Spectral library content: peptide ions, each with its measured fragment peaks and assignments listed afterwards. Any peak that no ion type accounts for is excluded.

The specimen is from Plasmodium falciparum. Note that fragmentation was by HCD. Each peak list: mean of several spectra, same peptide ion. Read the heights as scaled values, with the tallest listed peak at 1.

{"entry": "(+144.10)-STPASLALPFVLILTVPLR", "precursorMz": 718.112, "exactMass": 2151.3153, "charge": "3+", "mz_values": [175.119, 211.144, 217.134, 245.129, 344.197, 368.229, 385.256, 457.280, 484.323, 570.301, 585.373, 588.312, 683.381, 698.459, 701.393, 772.434, 811.542, 885.519, 924.627, 1023.689, 1024.691, 1129.630, 1170.756, 1267.818], "intensity_values": [0.191, 0.121, 0.399, 0.472, 0.422, 0.223, 0.243, 0.163, 0.273, 0.301, 0.416, 0.228, 0.189, 0.574, 0.510, 1.000, 0.413, 0.747, 0.287, 0.130, 0.133, 0.126, 0.078, 0.294], "assignment": ["y1", "int LP", "int PF-CO", "int PF", "int PFV", "y3-NH3", "y3", "int LPFV", "y4", "b5-H2O", "y5", "b5", "b6-H2O", "y6", "b6", "b7", "y7", "b8", "y8", "y9", "y9 isotope", "b10", "y10", "y11"]}
How sure: 99%

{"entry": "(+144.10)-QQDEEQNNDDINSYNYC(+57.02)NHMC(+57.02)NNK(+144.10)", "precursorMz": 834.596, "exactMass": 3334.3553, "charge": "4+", "mz_values": [110.072, 136.076, 145.109, 184.072, 202.083, 229.094, 230.078, 250.120, 273.169, 278.115, 291.216, 345.105, 365.147, 401.228, 405.259, 499.229, 516.256, 519.303, 611.258, 645.300, 679.335, 692.791, 741.300, 749.812, 774.343, 810.376, 831.345, 874.861, 902.402, 923.370, 931.882, 947.435, 1016.445, 1061.480, 1221.509], "intensity_values": [0.223, 0.440, 0.334, 0.132, 0.196, 0.167, 0.186, 0.114, 0.348, 0.158, 0.502, 0.135, 0.140, 0.331, 0.234, 0.131, 1.000, 0.233, 0.130, 0.792, 0.507, 0.205, 0.111, 0.209, 0.710, 0.453, 0.144, 0.175, 0.406, 0.172, 0.169, 0.234, 0.132, 0.147, 0.127], "assignment": ["imm(H)", "imm(Y)", "cleaved tag", "int NS-H2O", "int NS", "int NN", "int ND", "int YN-CO", "b1", "int YN", "y1", "int NDD", "int NSY", "b2", "y2", "b3-NH3", "b3", "y3", "y8^2+", "b4", "y4", "y9^2+", "y10-NH3^2+", "y10^2+", "b5", "y5", "y11^2+", "y12^2+", "b6", "y13-NH3^2+", "y13^2+", "y6", "b7", "y7", "y8"]}
How sure: 99%

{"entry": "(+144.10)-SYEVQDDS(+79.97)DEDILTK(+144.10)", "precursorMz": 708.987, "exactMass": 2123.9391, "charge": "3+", "mz_values": [101.071, 102.055, 136.076, 145.108, 232.141, 244.094, 245.077, 291.216, 392.264, 395.206, 487.338, 496.253, 505.348, 524.248, 618.433, 623.318, 733.460, 751.377, 866.403, 1409.543], "intensity_values": [0.094, 0.199, 0.552, 0.181, 0.080, 0.071, 0.080, 0.846, 1.000, 0.109, 0.075, 0.071, 0.824, 0.736, 0.199, 0.518, 0.166, 0.285, 0.181, 0.095], "assignment": ["imm(Q)", "imm(E)", "imm(Y)", "cleaved tag", "b1", "int QD", "int DE", "y1", "y2", "b2", "y3-H2O", "a3", "y3", "b3", "y4", "b4", "y5", "b5", "b6", "b11-H3PO4"]}
How sure: 99%

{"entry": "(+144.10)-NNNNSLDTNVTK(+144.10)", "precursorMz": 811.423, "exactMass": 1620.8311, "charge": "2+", "mz_values": [145.109, 216.099, 229.094, 259.153, 291.216, 373.197, 392.265, 487.241, 491.333, 601.286, 605.379, 670.304, 688.317, 706.426, 801.405, 802.416, 802.914, 821.453, 899.401, 916.429, 1021.572, 1131.520], "intensity_values": [0.405, 0.191, 0.377, 0.432, 1.000, 0.199, 0.781, 0.308, 0.220, 0.233, 0.198, 0.125, 0.209, 0.593, 0.123, 0.205, 0.505, 0.268, 0.156, 0.290, 0.140, 0.117], "assignment": ["cleaved tag", "int TN", "int NN", "b1", "y1", "b2", "y2", "b3", "y3", "b4", "y4", "b5-H2O", "b5", "y5", "b6", "prec-H2O^2+", "prec-NH3^2+", "y6", "b7-NH3", "b7", "y8", "b9"]}
How sure: 99%